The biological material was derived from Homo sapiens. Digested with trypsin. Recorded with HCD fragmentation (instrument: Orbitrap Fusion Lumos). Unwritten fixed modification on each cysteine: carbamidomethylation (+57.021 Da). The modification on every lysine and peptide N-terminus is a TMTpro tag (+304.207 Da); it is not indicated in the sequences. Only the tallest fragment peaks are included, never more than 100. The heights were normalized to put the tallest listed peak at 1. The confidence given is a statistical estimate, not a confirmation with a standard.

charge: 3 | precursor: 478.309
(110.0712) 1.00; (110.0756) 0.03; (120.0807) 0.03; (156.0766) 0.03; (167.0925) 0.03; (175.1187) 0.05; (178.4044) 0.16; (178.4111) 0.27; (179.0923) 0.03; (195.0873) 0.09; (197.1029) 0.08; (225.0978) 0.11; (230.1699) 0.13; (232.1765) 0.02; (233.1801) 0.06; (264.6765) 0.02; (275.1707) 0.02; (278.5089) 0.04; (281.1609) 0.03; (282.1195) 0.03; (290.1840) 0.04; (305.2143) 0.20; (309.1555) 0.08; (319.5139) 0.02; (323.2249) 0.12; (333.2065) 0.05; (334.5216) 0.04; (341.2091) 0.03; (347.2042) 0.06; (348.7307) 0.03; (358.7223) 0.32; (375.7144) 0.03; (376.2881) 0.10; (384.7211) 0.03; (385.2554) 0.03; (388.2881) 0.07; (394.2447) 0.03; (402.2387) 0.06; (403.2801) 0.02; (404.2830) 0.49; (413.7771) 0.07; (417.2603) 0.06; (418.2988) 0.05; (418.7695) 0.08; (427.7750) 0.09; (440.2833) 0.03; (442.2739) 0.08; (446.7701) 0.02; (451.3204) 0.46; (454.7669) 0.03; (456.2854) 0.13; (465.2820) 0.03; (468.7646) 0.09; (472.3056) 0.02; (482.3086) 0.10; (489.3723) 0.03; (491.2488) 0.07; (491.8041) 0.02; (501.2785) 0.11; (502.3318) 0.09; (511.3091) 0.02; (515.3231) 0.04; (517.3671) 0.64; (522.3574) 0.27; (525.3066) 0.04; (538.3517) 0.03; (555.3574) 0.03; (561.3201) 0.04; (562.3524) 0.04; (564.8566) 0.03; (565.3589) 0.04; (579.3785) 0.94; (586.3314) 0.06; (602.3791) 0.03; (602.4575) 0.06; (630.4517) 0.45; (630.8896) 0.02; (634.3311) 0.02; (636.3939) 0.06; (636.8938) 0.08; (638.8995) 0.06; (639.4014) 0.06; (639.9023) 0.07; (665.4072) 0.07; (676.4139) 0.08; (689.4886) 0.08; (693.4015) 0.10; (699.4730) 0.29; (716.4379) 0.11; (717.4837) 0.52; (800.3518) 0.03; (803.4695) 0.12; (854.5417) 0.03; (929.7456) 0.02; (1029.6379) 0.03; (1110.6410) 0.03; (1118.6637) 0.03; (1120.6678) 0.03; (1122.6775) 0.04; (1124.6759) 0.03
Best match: VLLSHGAK (confident)
PTMs: only the fixed ones; Calculated monoisotopic mass: 1431.9059 Da; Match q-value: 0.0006; Protein: 2-5A-dependent ribonuclease (RNASEL, Q05823)
Identified fragments: 451.32 -> y1+, 522.36 -> y2+, 579.38 -> y3+, 716.44 -> y4+, 358.72 -> y4++, 803.47 -> y5+, 402.24 -> y5++, 1029.64 -> y7+, 515.32 -> y7++, 404.28 -> b1+, 517.37 -> b2+, 630.45 -> b3+, 717.48 -> b4+, 854.54 -> b5+, 427.78 -> b5++, 456.29 -> b6++, 491.80 -> b7++, 562.35 -> y3-NH3+, 699.47 -> b4-H2O+, 418.77 -> b5-H2O++, 376.29 -> a1+, 489.37 -> a2+, 602.46 -> a3+, 689.49 -> a4+, 472.31 -> prec-H2O+++, 167.09 -> int. HG-CO, 195.09 -> int. HG, 197.10 -> int. SH-CO, 225.10 -> int. SH, 282.12 -> int. SHG, 110.07 -> immonium H, 305.21 -> tag ion